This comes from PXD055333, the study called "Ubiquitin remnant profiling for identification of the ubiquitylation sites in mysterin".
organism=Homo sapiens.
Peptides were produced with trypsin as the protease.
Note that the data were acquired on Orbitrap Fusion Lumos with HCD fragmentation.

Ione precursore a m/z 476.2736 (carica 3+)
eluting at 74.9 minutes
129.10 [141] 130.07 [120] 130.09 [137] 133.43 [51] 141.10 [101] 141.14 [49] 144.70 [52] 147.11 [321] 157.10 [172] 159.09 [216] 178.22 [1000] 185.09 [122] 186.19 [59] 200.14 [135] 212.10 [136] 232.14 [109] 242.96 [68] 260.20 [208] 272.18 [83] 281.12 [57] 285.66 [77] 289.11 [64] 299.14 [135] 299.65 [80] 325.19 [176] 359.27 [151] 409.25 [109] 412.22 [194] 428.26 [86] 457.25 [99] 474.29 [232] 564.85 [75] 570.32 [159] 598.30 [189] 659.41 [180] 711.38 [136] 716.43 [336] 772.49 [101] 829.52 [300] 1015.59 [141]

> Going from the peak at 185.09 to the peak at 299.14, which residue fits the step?
A difference of 114.05 is observed; it matches asparagine (N), residue mass 114.04.

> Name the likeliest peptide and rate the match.
SPNLWLK(gg)DVLK
Assignment confidence: high
Not ruled out: nothing close

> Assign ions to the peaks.
y1-H2O	129.10
y1-NH3	130.09
y1	147.11
a2	157.10
imm. W	159.09
b2	185.09
internal PN	212.10
y2	260.20
b3-H2O	281.12
b3	299.14
internal PNL	325.19
y3	359.27
b4	412.22
y4	474.29
y8²⁺	564.85
b5	598.30
b6	711.38
y5	716.43
y6	829.52
y7	1015.59

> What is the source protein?
DNA-dependent protein kinase catalytic subunit (PRKDC, P78527), residues 1203 to 1213.

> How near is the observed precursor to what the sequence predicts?
theoretical_mz=476.2733; error=+0.7 ppm.